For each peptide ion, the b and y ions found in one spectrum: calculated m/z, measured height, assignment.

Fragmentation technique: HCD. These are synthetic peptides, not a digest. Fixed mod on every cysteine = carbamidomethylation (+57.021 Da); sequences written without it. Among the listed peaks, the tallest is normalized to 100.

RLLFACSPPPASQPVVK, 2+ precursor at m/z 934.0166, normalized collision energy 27
246.18:33.3 (y2)
442.30:83.3 (y4)
713.37:33.3 (b13^2)
761.90:16.7 (b14^2)
811.43:33.3 (b15^2)
848.44:50.0 (b7)
1019.59:16.7 (y10)
1425.73:100.0 (b13)

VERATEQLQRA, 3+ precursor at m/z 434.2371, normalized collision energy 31
246.16:19.0 (y2)
343.68:6.0 (b6^2)
374.21:85.0 (y3)
385.22:7.0 (b3)
456.26:8.0 (b4)
487.30:100.0 (y4)
528.28:17.0 (b9^2)
536.80:14.0 (y9^2)
557.30:45.0 (b5)
601.32:59.0 (y10^2)
615.36:38.0 (y5)
686.35:60.0 (b6)
744.40:9.0 (y6)
814.41:31.0 (b7)

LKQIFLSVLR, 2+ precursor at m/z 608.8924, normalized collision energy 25
175.12:5.0 (y1)
242.19:52.0 (b2)
288.20:3.0 (y2)
370.24:29.0 (b3)
387.27:4.0 (y3)
474.30:19.0 (y4)
483.33:16.0 (b4)
488.30:6.0 (y8^2)
552.35:33.0 (y9^2)
587.39:17.0 (y5)
630.40:8.0 (b5)
734.46:48.0 (y6)
743.48:7.0 (b6)
830.51:1.0 (b7)
847.54:49.0 (y7)
929.58:1.0 (b8)
975.60:100.0 (y8)
1042.67:3.0 (b9)